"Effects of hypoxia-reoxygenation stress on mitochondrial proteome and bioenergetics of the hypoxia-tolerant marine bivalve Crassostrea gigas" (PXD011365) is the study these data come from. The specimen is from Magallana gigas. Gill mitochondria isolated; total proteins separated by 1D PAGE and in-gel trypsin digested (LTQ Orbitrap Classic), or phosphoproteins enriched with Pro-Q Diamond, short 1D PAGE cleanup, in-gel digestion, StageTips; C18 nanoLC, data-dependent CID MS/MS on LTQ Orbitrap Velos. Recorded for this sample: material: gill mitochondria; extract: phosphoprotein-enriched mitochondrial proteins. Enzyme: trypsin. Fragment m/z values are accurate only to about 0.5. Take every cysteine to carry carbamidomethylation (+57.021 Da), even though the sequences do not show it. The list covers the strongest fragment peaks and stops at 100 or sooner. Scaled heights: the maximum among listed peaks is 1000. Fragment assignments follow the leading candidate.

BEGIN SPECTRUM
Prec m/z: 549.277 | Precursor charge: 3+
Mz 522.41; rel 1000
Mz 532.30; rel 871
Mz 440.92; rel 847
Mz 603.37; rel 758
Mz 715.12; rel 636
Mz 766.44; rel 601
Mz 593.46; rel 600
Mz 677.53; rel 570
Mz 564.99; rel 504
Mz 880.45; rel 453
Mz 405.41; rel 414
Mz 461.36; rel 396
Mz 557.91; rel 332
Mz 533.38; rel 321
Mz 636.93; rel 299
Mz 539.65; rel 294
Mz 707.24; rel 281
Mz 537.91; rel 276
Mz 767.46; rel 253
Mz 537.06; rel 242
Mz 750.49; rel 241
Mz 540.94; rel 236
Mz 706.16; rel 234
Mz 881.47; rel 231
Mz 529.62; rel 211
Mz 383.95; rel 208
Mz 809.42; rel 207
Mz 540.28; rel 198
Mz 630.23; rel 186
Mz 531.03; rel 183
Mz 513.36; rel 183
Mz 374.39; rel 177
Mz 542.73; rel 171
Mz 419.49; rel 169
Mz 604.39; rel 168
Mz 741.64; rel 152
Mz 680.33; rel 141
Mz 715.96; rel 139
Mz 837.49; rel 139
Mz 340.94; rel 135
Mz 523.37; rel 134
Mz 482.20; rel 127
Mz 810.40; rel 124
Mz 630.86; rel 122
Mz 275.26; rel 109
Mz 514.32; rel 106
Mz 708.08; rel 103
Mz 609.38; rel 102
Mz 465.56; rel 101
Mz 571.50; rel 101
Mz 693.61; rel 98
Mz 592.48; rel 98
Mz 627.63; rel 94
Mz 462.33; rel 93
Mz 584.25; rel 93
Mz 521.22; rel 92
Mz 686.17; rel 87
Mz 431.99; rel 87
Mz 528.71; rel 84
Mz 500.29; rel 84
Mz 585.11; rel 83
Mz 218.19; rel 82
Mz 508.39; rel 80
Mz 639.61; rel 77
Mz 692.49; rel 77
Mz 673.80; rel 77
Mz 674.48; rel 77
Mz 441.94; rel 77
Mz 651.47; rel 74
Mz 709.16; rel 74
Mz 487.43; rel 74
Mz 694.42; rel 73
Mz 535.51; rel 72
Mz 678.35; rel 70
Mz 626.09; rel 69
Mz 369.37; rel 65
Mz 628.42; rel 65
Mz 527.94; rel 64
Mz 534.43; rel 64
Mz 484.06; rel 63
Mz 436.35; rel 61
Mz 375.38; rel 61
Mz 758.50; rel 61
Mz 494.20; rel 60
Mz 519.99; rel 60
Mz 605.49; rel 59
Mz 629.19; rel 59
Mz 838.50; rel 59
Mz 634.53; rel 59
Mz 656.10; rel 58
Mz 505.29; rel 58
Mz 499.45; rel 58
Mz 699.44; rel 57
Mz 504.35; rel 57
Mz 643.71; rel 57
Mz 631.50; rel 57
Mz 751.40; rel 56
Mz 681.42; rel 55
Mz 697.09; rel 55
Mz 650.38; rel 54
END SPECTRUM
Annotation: 218.19 is y2; 275.26 is y3; 374.39 is y4; 461.36 is y5; 532.30 is y6; 603.37 is y7; 766.44 is y8; 383.95 is y8^2; 837.49 is y9; 419.49 is y9^2; 494.20 is b5; 609.38 is b6; 680.33 is b7; 340.94 is b7^2; 809.42 is b8; 405.41 is b8^2; 880.45 is b9; 440.92 is b9^2; 522.41 is b10^2; 557.91 is b11^2; 593.46 is b12^2; 636.93 is b13^2; 715.12 is b15^2; 750.49 is b16^2; 677.53 is b14-18^2; 375.38 is y4 iso1; 462.33 is y5 iso1; 533.38 is y6 iso1; 604.39 is y7 iso1; 681.42 is b7 iso1; 767.46 is y8 iso1; 810.40 is b8 iso1; 838.50 is y9 iso1; 881.47 is b9 iso1
Match: HVSVADAEAYAASVGAK
Est. probability: 99%
Not ruled out: none in contention
Intensity explained: 60% | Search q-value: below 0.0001 | Protein's organism: Magallana gigas